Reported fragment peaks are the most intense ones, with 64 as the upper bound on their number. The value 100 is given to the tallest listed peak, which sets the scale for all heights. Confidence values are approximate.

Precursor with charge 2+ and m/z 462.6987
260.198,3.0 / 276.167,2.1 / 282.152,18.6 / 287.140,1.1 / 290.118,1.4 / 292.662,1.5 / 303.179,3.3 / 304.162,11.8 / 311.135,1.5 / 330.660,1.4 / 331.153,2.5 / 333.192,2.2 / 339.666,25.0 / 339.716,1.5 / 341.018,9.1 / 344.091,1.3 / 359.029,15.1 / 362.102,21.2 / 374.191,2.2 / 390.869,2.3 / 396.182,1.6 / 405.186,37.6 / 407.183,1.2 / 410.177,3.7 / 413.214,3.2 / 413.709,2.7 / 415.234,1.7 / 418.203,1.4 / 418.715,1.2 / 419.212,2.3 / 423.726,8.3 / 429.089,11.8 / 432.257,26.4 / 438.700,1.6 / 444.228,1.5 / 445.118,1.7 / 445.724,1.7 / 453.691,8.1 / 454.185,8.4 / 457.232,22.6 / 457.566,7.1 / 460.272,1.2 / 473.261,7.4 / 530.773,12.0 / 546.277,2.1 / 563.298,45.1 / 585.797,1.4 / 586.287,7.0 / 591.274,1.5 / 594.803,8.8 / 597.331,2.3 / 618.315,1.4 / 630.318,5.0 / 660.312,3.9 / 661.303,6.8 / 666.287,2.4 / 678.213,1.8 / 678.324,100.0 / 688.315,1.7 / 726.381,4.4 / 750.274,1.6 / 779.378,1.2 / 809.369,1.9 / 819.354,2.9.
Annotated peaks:
| m/z | ion |
|---|---|
| 304.162 | y2 |
| 432.257 | y3 |
| 563.298 | y4 |
| 282.152 | y4++ |
| 678.324 | y5 |
| 339.666 | y5++ |
| 809.369 | y6 |
| 405.186 | y6++ |
| 362.102 | b3 |
| 750.274 | b6 |
| 415.234 | y3-NH3 |
| 660.312 | y5-H2O |
| 661.303 | y5-NH3 |
| 330.660 | y5-H2O++ |
| 331.153 | y5-NH3++ |
| 396.182 | y6-H2O++ |
| 344.091 | b3-H2O |
| 453.691 | precursor-H2O++ |
| 454.185 | precursor-NH3++ |
Matches:
* DMDMKER (0.99)
Modified residues: none; Molecular formula: C35H61N11O14S2; Calculated monoisotopic mass: 923.3841 Da; Matched intensity: 64%; Backbone bonds with an ion: 6 of 6; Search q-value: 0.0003; Protein: Bactofilin BacO (bacO, Q1D3H1); Protein positions: 120-126; Observed mass: 923.383 Da; Order taken from the database: none

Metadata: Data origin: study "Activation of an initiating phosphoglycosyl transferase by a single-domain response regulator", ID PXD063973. The specimen is from Myxococcus xanthus DK 1622. Enzyme: trypsin. Spectra were recorded on Orbitrap Exploris 480 using HCD fragmentation.